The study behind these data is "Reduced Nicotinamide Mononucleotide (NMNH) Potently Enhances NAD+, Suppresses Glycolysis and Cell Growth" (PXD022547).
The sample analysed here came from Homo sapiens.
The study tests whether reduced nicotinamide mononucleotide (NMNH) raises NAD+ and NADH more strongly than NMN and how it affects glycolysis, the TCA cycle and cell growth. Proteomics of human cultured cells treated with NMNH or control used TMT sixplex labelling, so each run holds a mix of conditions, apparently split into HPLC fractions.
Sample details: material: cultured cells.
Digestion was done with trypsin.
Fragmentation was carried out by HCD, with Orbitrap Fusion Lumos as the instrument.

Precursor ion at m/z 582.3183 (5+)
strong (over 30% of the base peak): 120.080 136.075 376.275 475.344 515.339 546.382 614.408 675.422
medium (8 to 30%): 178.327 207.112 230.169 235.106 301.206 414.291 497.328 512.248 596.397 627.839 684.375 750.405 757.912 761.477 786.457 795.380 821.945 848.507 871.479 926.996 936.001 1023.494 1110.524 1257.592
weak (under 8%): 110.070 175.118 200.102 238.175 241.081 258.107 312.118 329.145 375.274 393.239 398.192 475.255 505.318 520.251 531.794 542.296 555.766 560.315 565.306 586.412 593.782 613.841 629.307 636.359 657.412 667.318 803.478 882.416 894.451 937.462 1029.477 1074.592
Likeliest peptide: (+229.16)-AITVFSPDGHLFQVEYAQEAVK(+229.16)
Confidence in the match: 99%
PTMs: a TMT 6/10/11-plex tag on the N-terminus and a TMT 6/10/11-plex tag on K22
Precursor error: -1.1 ppm
Order not fixed by the main ion series: P7-H10, Y16-A17
Interpreted peaks: y1 376.275, y2 475.344, b4 614.408, b3 515.339, Imm-F 120.080, y3 546.382, Imm-Y 136.075, y4 675.422, b3-H2O 497.328, b15²⁺ 936.001, b13²⁺ 821.945, b5 761.477, tag ion 230.169, b2 414.291, b4-H2O 596.397, b14²⁺ 871.479, int(FS-CO) 207.112, int(FS) 235.106, b6 848.507, b11²⁺ 684.375, y5-NH3 786.457, b12²⁺ 757.912, b10²⁺ 627.839, b15-H2O²⁺ 926.996, b1 301.206, y5 803.478, y5-H2O²⁺ 393.239, int(QE) 258.107, a4 586.412, int(AQ) 200.102, int(PDGHL) 520.251, int(PDGHLF) 667.318, Imm-H 110.070, y4-H2O 657.412, int(AQE) 329.145, y2²⁺ 238.175